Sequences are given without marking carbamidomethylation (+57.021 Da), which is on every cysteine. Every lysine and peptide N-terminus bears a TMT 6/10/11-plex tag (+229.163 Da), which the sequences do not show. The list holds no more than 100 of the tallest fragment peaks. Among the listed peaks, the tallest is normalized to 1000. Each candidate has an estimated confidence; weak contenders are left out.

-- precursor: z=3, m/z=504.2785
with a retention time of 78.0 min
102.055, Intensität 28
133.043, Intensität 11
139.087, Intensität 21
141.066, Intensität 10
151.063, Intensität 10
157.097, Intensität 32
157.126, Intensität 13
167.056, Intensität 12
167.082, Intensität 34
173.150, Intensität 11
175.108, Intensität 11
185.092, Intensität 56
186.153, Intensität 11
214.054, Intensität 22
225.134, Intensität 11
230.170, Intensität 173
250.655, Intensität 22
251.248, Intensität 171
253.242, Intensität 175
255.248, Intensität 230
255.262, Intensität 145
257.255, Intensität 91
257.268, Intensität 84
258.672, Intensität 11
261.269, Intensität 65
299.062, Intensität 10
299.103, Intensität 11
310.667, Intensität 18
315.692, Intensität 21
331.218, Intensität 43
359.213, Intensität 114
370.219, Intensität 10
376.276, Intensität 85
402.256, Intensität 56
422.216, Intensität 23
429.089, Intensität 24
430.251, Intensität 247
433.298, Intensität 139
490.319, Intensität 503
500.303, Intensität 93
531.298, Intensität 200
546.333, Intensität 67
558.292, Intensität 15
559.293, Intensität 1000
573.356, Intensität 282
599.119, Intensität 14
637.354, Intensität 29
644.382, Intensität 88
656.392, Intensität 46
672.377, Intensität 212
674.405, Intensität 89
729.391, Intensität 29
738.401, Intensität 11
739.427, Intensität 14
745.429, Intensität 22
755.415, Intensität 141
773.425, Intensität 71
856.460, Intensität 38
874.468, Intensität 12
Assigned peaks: 376.276: y1; 433.298: y2; 490.319: y3; 637.354: y4; 738.401: y5; 359.213: b1; 430.251: b2; 559.293: b3; 672.377: b4; 773.425: b5; 874.468: b6; 573.356: y4-CH4SO; 310.667: y4-NH3 2+; 674.405: y5-CH4SO; 755.415: b5-H2O; 856.460: b6-H2O; 331.218: a1; 402.256: a2; 531.298: a3; 644.382: a4; 745.429: a5; 102.055: immonium E; 230.170: cleaved tag
Leading candidate: EAEITTM(ox)GGK
Posterior probability: 0.99
Elemental formula: C58[13C]8H113N13[15N]2O22S
Calculated mass: 1509.8114 Da
Share of listed intensity explained: 69%
Cleavages seen: 9 of 9
Species: Cyprinodon variegatus
Neutral mass: 1509.814 Da
Residues whose order the peaks leave open: none

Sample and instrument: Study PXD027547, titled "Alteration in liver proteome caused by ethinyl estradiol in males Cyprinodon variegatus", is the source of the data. The sample derives from Cyprinodon variegatus. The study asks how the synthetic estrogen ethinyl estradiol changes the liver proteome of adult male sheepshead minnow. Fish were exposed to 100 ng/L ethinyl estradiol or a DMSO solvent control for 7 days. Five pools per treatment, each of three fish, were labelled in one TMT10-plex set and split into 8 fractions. Sample conditions: run type: fraction series; material: liver; sex: male; TMT mix: 5 ethinyl estradiol 100 ng/L pools and 5 solvent control (DMSO) pools; time: 7 days exposure. Proteins were proteolysed with trypsin. The spectra were recorded on LTQ Orbitrap Elite.